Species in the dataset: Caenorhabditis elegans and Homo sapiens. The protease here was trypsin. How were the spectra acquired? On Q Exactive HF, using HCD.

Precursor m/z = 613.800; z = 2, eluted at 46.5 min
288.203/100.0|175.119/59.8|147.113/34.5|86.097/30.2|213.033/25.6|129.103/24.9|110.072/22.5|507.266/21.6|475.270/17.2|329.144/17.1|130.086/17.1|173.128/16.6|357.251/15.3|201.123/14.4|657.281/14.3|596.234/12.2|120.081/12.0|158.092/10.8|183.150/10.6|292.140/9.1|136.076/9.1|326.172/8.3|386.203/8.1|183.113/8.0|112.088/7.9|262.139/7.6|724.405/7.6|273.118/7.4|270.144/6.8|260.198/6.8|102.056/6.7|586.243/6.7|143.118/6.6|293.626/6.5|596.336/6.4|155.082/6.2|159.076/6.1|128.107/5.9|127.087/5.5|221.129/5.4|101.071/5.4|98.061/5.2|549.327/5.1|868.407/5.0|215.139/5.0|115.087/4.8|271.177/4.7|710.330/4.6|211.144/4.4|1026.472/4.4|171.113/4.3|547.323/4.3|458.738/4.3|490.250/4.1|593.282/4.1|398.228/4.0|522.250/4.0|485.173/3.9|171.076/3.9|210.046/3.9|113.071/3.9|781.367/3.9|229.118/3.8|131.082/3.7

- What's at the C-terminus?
  K, lysine.

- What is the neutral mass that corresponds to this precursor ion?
  Mass (neutral) 1225.585 Da, computed as (m/z − 1.00728) × 2.

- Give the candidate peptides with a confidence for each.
  VTSASAGYDLN(deam)K
Probability: 99%

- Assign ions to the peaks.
  L/I immonium: 86.097
y(1)-H2O: 129.103
y(1)-NH3: 130.086
Y immonium: 136.076
y(1): 147.113
a(2): 173.128
b(2)-H2O: 183.113
b(2): 201.123
y(2): 262.139
b(3)-H2O: 270.144
y(4): 490.250
y(6): 710.330
y(7): 781.367
y(8): 868.407
y(10): 1026.472

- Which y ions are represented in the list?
  y1, y2, y4, y6, y7, y8 and y10.

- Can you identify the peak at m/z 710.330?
  m/z 710.330 is identified as y(6), representing the last 6 residues (GYDLNK), charge 1+.